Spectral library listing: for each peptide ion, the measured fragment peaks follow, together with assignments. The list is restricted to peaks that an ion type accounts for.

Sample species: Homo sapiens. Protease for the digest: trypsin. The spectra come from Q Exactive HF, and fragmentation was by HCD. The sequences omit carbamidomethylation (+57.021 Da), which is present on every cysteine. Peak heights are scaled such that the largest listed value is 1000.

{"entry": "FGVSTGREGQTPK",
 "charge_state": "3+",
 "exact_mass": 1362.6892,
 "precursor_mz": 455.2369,
 "mzs": [101.0714,120.0812,129.1025,147.1123,157.0972,177.1022,205.0975,226.1546,244.1659,487.2561,521.7677,530.7736,580.3085,599.8177,608.8171],
 "intensities": [30,1000,337,63,42,88,172,70,257,46,57,301,150,106,430],
 "ann": ["Q immonium","F immonium","y1-H2O","y1","int GV","a2","b2","y2-H2O","y2","y9^2","y10-H2O^2","y10^2","y11^2","y12-H2O^2","y12^2"]}
Estimated confidence: 99%